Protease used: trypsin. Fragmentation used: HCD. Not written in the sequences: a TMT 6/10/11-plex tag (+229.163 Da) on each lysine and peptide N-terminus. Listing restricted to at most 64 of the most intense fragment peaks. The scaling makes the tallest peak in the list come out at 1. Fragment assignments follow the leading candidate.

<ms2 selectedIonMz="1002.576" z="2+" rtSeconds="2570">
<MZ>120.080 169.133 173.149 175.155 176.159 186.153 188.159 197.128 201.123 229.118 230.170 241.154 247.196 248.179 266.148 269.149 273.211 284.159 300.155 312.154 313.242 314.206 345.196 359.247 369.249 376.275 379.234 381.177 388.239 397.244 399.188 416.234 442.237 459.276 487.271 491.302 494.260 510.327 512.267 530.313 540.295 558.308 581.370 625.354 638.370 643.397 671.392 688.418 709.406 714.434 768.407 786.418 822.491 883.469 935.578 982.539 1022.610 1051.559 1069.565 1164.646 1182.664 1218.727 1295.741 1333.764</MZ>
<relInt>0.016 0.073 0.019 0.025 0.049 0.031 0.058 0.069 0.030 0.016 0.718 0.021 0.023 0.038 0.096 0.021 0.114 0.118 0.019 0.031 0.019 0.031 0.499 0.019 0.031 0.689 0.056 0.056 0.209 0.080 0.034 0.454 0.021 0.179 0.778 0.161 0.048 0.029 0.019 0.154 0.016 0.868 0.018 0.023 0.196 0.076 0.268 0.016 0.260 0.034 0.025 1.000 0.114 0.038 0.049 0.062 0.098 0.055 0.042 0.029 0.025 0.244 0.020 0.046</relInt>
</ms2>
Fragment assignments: y1 = 376.275, y2 = 491.302, y3 = 638.370, y4 = 709.406, y5 = 822.491, y6 = 935.578, y7 = 1022.610, y9 = 1218.727, y10 = 1333.764, b1 = 345.196, b2 = 416.234, b3 = 487.271, b4 = 558.308, b5 = 671.392, b6 = 786.418, b7 = 883.469, b8 = 982.539, b9 = 1069.565, b10 = 1182.664, b11 = 1295.741, y1-NH3 = 359.247, b4-H2O = 540.295, b6-H2O = 768.407, b9-H2O = 1051.559, b10-H2O = 1164.646, a2 = 388.239, a3 = 459.276, a4 = 530.313, a5 = 643.397, internal-PV-CO = 169.133, internal-PV = 197.128, internal-SL = 201.123, internal-ID = 229.118, internal-PVS-H2O = 266.148, internal-PVS = 284.159, internal-AID = 300.155, internal-DPV = 312.154, internal-SLI = 314.206, internal-PVSL = 397.244, internal-DPVS = 399.188, internal-PVSLI = 510.327, immonium F = 120.080, intact tag = 230.170
Interpretation: DAAAIDPVSLIAFDK
Reliability: very strong
Modifications: only the fixed ones
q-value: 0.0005
Measured neutral mass: 2003.137 Da
Stretches of unproven order: none